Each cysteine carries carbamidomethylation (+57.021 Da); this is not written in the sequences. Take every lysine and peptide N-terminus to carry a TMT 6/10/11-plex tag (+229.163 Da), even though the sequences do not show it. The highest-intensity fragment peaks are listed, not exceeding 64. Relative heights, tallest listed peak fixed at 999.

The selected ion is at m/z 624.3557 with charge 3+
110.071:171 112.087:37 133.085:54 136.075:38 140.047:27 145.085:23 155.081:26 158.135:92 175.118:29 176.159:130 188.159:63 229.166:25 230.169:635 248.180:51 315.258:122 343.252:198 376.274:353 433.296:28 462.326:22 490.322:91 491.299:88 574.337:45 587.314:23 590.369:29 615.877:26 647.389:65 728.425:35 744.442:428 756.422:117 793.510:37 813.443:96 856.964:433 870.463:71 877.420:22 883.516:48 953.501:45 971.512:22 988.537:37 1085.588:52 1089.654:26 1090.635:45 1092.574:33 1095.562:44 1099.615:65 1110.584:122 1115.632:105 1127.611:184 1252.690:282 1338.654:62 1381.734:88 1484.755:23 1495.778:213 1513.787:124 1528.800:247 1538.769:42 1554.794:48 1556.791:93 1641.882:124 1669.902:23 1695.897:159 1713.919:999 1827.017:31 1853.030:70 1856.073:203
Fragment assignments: 110.071 -> imm H, 112.087 -> imm R-NH3, 155.081 -> int PG, 230.169 -> whole tag, 315.258 -> a1, 343.252 -> b1, 376.274 -> y1, 462.326 -> a2, 490.322 -> b2, 491.299 -> y2, 590.369 -> y3, 647.389 -> y4, 728.425 -> a4, 744.442 -> y5, 756.422 -> b4, 813.443 -> b5, 870.463 -> b6, 883.516 -> y6-NH3, 953.501 -> b7-H2O, 971.512 -> b7, 1099.615 -> a8, 1110.584 -> b8-NH3, 1115.632 -> y9, 1127.611 -> b8, 1252.690 -> y10, 1381.734 -> y11, 1495.778 -> b12, 1528.800 -> y12
Best hit: LFEHGGTRPGVDK - 0.99
Intensity explained: 54%
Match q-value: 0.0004
Order not shown by the fragments: none

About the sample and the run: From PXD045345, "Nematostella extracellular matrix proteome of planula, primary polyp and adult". The sample was sourced from Nematostella vectensis. Experimental condition: material: decellularized mesoglea (extracellular matrix). The peptides come from proteins digested with trypsin. Data were collected on Q Exactive.